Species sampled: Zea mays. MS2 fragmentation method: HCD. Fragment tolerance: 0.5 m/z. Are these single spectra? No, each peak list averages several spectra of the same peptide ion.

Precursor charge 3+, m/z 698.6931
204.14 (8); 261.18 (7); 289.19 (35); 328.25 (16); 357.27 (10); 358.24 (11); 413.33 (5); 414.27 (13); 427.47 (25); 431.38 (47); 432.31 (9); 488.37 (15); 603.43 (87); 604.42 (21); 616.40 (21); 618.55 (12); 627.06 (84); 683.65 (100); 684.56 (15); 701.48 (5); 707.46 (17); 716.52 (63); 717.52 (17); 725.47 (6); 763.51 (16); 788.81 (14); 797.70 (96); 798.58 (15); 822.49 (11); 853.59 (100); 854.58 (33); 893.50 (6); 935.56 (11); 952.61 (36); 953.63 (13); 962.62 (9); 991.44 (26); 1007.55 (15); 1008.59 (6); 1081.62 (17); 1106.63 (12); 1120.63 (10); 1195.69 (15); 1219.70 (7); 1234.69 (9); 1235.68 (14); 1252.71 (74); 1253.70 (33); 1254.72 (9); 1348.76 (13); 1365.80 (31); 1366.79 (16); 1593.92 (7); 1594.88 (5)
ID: LGAC(+57.02)VDILGNEVHIGDANVK
Reliability: 0.99
Intensity explained: 79%; Residues whose order the peaks leave open: A3-V5, G15-D16, A17-K20
Assigned peaks: 413.33 -> y(4)-H2O; 414.27 -> y(4)-NH3; 427.47 -> y(8)^2+; 431.38 -> y(4); 432.31 -> y(4) isotope; 603.43 -> y(6); 604.42 -> y(6) isotope; 616.40 -> b(6); 627.06 -> y(12)^2+; 683.65 -> y(13)^2+; 701.48 -> a(7); 716.52 -> y(7); 717.52 -> y(7) isotope; 797.70 -> y(15)^2+; 853.59 -> y(8); 854.58 -> y(8) isotope; 935.56 -> y(9)-NH3; 952.61 -> y(9); 953.63 -> y(9) isotope; 962.62 -> y(18)^2+; 991.44 -> y(19)^2+; 1081.62 -> y(10); 1195.69 -> y(11); 1234.69 -> y(12)-H2O; 1235.68 -> y(12)-NH3; 1252.71 -> y(12); 1253.70 -> y(12) isotope; 1348.76 -> y(13)-NH3; 1365.80 -> y(13); 1366.79 -> y(13) isotope; 1593.92 -> y(15); 1594.88 -> y(15) isotope